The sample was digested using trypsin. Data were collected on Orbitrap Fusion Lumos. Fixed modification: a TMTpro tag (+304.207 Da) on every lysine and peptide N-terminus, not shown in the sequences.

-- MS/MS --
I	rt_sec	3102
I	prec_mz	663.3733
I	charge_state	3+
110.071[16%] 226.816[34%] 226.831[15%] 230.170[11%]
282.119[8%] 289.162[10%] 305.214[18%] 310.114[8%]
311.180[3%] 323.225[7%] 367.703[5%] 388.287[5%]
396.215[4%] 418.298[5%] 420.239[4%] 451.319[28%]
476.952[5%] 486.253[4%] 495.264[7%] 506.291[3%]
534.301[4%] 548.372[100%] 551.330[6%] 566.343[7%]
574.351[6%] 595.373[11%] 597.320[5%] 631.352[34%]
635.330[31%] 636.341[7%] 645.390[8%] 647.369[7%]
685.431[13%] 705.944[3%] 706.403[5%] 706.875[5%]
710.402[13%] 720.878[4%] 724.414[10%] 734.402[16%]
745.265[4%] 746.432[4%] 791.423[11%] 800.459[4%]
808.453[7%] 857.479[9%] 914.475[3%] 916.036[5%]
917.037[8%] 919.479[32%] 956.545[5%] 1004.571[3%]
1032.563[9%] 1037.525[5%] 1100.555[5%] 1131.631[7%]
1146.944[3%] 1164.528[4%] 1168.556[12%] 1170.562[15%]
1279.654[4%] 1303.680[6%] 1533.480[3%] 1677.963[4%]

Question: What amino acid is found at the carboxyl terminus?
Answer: Lysine, symbol K.

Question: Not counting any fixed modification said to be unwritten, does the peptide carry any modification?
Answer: Yes. Present: deamidation on N11.

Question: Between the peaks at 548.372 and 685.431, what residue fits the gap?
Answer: The spacing of 137.059 matches histidine (H), whose residue mass is 137.059.

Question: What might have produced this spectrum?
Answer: GGSEVGQLVGN[Deamidated]HPK
Confidence in the match: 0.99
Alternatives: -

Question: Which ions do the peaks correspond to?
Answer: imm H at 110.071, whole tag at 305.214, int. GN[Deamidated]H at 310.114, y1 at 451.319, b3 at 506.291, y2 at 548.372, b4 at 635.330, y3 at 685.431, a5 at 706.403, b12(2+) at 720.878, b5 at 734.402, b6 at 791.423, y4 at 800.459, y5 at 857.479, b7 at 919.479, y6 at 956.545, a8 at 1004.571, b8 at 1032.563, b9 at 1131.631, b11 at 1303.680